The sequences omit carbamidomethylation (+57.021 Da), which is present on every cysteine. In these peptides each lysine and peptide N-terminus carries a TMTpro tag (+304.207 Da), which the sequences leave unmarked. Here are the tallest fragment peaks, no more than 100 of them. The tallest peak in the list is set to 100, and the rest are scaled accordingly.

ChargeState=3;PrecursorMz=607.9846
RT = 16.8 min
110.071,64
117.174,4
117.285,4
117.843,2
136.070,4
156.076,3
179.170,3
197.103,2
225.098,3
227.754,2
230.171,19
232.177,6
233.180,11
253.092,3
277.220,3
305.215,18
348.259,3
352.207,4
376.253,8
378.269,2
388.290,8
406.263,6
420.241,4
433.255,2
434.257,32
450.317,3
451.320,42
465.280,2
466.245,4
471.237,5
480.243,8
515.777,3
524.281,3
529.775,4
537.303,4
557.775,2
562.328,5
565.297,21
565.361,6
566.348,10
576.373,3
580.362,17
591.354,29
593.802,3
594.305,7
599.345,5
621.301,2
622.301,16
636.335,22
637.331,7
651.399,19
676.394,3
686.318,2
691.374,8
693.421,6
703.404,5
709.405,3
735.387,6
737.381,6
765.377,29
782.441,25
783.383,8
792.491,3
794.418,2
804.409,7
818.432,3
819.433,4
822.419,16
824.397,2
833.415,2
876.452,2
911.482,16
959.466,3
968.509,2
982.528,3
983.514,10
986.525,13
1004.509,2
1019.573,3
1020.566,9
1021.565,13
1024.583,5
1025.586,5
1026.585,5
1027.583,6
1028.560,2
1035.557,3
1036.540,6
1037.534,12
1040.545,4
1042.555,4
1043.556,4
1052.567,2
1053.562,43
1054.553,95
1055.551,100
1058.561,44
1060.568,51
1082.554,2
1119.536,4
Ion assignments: 451.320 = y1 +K, 566.348 = y2 +D, 703.404 = y3 +H, 352.207 = y3++, 818.432 = y4 +D, 376.253 = b1 +A, 562.328 = b2 +W, 691.374 = b3 +E, 819.433 = b4 +Q, 876.452 = b5 +G, 1004.509 = b6 +Q, 1119.536 = b7 +D, 686.318 = b9++ +HD, 557.775 = y7-NH3++, 622.301 = y8-NH3++, 348.259 = a1, 110.071 = H immonium, 305.215 = intact tag
Ranking:
- AWEQGQDHDK (prob. 0.99)
Mods: only the fixed ones | Calculated mass: 1820.9303 Da | Error: +0.9 ppm | Matched intensity: 19% | Protein's organism: Homo sapiens | Precursor neutral mass: 1820.932 Da

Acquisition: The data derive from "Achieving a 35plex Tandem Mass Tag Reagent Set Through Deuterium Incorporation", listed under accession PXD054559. The sample was taken from Homo sapiens. Protein digestion was performed with trypsin. Fragment ions were generated by HCD.